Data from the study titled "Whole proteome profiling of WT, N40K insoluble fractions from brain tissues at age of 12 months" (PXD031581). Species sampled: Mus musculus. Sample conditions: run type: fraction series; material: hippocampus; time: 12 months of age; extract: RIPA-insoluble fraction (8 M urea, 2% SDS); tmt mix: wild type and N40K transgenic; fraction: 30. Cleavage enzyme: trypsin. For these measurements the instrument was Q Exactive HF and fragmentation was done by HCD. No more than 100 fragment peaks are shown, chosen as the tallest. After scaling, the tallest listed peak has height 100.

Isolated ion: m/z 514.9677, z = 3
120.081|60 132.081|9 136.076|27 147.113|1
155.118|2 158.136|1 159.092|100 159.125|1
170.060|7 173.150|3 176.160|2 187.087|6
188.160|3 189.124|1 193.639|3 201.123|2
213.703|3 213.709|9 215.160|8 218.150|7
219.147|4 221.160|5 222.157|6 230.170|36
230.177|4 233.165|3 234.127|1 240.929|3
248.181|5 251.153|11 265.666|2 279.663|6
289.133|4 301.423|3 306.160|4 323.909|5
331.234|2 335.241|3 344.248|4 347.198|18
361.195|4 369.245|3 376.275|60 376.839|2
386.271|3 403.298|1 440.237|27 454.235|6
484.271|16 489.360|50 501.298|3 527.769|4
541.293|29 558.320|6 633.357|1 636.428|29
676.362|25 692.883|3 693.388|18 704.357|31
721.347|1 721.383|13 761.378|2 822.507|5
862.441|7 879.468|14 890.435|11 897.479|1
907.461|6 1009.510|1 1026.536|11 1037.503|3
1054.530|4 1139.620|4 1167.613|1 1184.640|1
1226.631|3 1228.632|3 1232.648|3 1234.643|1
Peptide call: (+229.16)-RDGYWFLK(+229.16)
Estimated confidence: near certain
Lower-ranked matches: n/a
Molecular formula: C69[13C]8H113N15[15N]2O16 | Bonds covered: 7 of 7 | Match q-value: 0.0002 | Protein match: Disks large-associated protein 4 (Dlgap4, B1AZP2) | Location: 802-809 | Organism: Mus musculus
Fragment matches:
m/z 159.092: imm(W)
m/z 376.275: y_1
m/z 120.081: imm(F)
m/z 489.360: y_2
m/z 230.170: intact tag
m/z 704.357: b_4-NH3
m/z 636.428: y_3
m/z 541.293: b_3-NH3
m/z 136.076: imm(Y)
m/z 693.388: a_4
m/z 484.271: b_2-NH3
m/z 879.468: a_5
m/z 721.383: b_4
m/z 1026.536: a_6
m/z 251.153: b_2^2
m/z 890.435: b_5-NH3
m/z 907.461: b_5
m/z 558.320: b_3
m/z 454.235: b_5^2
m/z 279.663: b_3^2
m/z 822.507: y_4
m/z 361.195: b_4^2
m/z 1054.530: b_6
m/z 527.769: b_6^2
m/z 1139.620: a_7
m/z 386.271: b_1
m/z 501.298: b_2
m/z 1037.503: b_6-NH3
m/z 193.639: b_1^2
m/z 1167.613: b_7